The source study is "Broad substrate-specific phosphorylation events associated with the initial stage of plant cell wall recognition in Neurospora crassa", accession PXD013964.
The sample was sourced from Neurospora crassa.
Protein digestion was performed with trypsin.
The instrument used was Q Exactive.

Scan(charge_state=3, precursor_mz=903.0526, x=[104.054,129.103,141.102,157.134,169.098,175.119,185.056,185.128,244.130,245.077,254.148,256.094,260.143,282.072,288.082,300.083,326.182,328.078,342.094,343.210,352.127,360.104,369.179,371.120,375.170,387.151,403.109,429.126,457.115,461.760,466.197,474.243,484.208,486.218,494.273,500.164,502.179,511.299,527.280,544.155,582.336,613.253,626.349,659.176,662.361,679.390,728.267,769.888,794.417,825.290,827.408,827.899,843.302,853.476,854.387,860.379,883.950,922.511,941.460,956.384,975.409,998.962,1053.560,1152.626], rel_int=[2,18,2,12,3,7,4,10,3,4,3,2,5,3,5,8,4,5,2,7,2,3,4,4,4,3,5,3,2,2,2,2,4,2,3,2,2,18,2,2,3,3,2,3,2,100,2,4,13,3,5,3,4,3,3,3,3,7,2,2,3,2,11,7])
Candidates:
- LAS(+79.97)DDEDDLDGDDVVMKDPAPAPAR: 99%
Mods: phosphorylation on S3
Molecular formula: C108H172N29O48PS
Error: -0.3 ppm
Bonds covered: 17 of 24
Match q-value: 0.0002
Protein: DNA topoisomerase 2 (NCU06338, V5IMJ3)
Taxon: Neurospora crassa
Order taken from the database: L1-A2, D4-E6, G11-D13, P21-A22, P23-A24
Fragment assignments:
m/z 175.119: y1
m/z 343.210: y3
m/z 511.299: y5
m/z 582.336: y6
m/z 679.390: y7
m/z 794.417: y8
m/z 922.511: y9
m/z 461.760: y9++
m/z 1053.560: y10
m/z 527.280: y10++
m/z 1152.626: y11
m/z 626.349: y12++
m/z 769.888: y15++
m/z 827.408: y16++
m/z 883.950: y17++
m/z 941.460: y18++
m/z 998.962: y19++
m/z 185.128: b2
m/z 352.127: b3
m/z 326.182: y3-NH3
m/z 494.273: y5-NH3
m/z 662.361: y7-NH3
m/z 254.148: b3-H3PO4
m/z 369.179: b4-H3PO4
m/z 484.208: b5-H3PO4
m/z 613.253: b6-H3PO4
m/z 728.267: b7-H3PO4
m/z 843.302: b8-H3PO4
m/z 956.384: b9-H3PO4
m/z 157.134: a2
m/z 141.102: int(PA-CO)
m/z 169.098: int(PA)
m/z 244.130: int(KD)
m/z 245.077: int(DE)
m/z 260.143: int(MK)
m/z 288.082: int(DGD)
m/z 342.094: int(DDE-H2O)
m/z 360.104: int(DDE)
m/z 375.170: int(MKD)
m/z 387.151: int(GDDV)
m/z 403.109: int(DGDD)
m/z 104.054: imm M